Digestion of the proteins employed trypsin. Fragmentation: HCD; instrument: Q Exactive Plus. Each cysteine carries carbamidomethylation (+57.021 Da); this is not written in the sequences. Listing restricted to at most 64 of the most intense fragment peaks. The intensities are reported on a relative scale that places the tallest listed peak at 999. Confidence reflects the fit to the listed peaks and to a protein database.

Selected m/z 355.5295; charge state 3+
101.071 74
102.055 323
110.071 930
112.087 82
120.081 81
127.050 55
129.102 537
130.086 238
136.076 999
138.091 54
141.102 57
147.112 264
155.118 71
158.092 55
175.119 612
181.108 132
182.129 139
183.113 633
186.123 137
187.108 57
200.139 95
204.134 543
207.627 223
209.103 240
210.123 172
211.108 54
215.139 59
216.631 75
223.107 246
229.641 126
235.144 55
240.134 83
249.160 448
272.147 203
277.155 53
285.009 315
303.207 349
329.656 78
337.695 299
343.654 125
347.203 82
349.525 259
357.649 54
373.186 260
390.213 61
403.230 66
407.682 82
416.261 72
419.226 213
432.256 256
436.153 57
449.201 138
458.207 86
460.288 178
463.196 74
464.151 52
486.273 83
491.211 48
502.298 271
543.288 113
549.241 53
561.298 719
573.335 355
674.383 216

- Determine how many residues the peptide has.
  8 residues.

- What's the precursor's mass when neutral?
  It comes to 1063.567 Da, via (m/z − 1.00728) × 3.

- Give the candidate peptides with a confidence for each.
  QVYIEEKR (confident, 99%)

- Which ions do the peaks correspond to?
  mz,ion
101.071,a1
102.055,immonium E
112.087,immonium R-NH3
136.076,immonium Y
158.092,y1-NH3
175.119,y1
200.139,a2
207.627,y3-H2O 2+
210.123,b2-H2O
211.108,b2-NH3
216.631,y3 2+
272.147,y4-H2O 2+
337.695,y5 2+
349.525,p-H2O 3+
373.186,b3-H2O
419.226,y6 2+
432.256,y3
486.273,b4-H2O
543.288,y4-H2O
561.298,y4
674.383,y5

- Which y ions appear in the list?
  y1, y3, y4, y5 and y6.

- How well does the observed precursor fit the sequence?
  Expected m/z 355.5293; deviation +0.4 ppm.